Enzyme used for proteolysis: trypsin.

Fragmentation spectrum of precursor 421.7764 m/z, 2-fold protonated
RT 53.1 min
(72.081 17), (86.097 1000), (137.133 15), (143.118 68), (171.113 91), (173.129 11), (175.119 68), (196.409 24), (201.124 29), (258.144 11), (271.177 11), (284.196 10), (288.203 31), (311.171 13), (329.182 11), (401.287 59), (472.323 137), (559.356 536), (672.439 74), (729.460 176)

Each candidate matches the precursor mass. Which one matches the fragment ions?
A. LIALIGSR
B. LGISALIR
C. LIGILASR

Option: B; peptide: LGISALIR. Ion matches (b and y): 2 for A, 9 for B and 4 for C.

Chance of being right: 99%
Peaks accounted for:
immonium L/I: 86.097
a2: 143.118
b2: 171.113
int. IS-CO: 173.129
y1: 175.119
int. IS: 201.124
int. GIS: 258.144
y2-NH3: 271.177
b3: 284.196
y2: 288.203
int. GISA: 329.182
y3: 401.287
y4: 472.323
y5: 559.356
y6: 672.439
y7: 729.460